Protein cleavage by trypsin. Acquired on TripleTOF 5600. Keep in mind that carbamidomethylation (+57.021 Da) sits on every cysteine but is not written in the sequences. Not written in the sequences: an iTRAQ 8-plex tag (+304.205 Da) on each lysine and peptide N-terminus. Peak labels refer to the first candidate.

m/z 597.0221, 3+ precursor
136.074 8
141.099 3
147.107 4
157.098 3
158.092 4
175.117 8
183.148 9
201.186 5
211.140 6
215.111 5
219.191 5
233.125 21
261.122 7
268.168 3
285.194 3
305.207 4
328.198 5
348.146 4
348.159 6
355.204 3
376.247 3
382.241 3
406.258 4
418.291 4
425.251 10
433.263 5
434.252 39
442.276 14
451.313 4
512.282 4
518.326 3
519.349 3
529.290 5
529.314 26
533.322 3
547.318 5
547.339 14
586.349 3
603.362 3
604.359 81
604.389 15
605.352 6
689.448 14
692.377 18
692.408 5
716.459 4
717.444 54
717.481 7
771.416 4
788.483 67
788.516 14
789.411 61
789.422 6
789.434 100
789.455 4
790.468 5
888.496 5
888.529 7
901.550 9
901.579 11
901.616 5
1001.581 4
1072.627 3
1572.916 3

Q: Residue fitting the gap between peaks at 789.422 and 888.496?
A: The residue matching the gap of 99.074 is valine (V), residue mass 99.068.

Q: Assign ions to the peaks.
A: 175.12 = y1; 442.28 = y4; 529.31 = y5; 692.38 = y6; 789.42 = y7; 888.50 = y8; 1001.58 = y9; 1072.63 = y10; 434.25 = b1; 547.34 = b2; 604.36 = b3; 717.44 = b4; 788.48 = b5; 901.58 = b6; 158.09 = y1-17; 215.11 = y2-17; 328.20 = y3-17; 425.25 = y4-17; 512.28 = y5-17; 771.42 = y7-18; 586.35 = b3-18; 406.26 = a1; 519.35 = a2; 689.45 = a4; 261.12 = int PY; 268.17 = int PLG; 136.07 = Y immonium

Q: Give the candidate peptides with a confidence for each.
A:
1) ELGIAIVPYSPLGR	0.99